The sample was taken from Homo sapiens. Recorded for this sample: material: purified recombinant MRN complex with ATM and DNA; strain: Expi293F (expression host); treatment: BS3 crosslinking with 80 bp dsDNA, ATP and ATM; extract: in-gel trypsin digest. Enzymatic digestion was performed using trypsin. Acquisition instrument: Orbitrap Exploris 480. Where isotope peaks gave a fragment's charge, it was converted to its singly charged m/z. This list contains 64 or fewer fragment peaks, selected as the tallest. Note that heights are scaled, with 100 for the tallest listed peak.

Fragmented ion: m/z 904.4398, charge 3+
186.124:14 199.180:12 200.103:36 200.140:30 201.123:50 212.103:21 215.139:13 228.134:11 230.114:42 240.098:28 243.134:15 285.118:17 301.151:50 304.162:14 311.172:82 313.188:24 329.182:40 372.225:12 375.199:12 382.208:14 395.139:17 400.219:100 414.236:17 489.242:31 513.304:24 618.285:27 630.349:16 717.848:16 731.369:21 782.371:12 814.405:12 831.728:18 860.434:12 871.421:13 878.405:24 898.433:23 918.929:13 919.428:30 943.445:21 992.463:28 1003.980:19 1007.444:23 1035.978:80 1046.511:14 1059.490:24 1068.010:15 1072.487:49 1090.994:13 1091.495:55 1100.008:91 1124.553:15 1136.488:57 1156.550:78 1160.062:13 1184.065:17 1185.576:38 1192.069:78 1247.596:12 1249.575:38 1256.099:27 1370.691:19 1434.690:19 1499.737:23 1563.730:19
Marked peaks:
304.162 y2
375.199 y3
489.242 y4
618.285 y5
731.369 y6
878.405 y7
1007.444 y8
1136.488 y9
1249.575 y10
1434.690 y11
717.848 y11++
1563.730 y12
782.371 y12++
918.929 y14++
992.463 y15++
1035.978 y16++
1100.008 y17++
1156.550 y18++
1192.069 y19++
1256.099 y20++
871.421 y21+++
201.123 b2
329.182 b3
400.219 b4
513.304 b5
814.405 y7-CH4SO
943.445 y8-CH4SO
1072.487 y9-CH4SO
1185.576 y10-CH4SO
1370.691 y11-CH4SO
1499.737 y12-CH4SO
1003.980 y16-CH4SO++
1068.010 y17-CH4SO++
1090.994 y17-H2O++
1091.495 y17-NH3++
1124.553 y18-CH4SO++
1247.596 y20-NH3++
311.172 b3-H2O
382.208 b4-H2O
1160.062 b19-H2O++
372.225 a4
898.433 precursor-H2O+++
200.103 int(QA)
212.103 int(TQ-H2O)
215.139 int(LE-CO)
230.114 int(TQ)
243.134 int(LE)
301.151 int(TQA)
313.188 int(QAI)
395.139 int(SFC(+57.02))
414.236 int(TQAI)
Peptide matches:
  VTQAIQSFC(+57.02)LEK(+57.02)IEEM(+15.99)LENAER (confidence 90%)
Formula: C114H187N31O41S2
Monoisotopic mass: 2710.2942 Da
Share of listed intensity explained: 87%
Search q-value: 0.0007
Source protein: Double-strand break repair protein MRE11 (MRE11, P49959)
Location: 328-349
Organism: Homo sapiens
Residues whose order the peaks leave open: C9-L10, E21-R22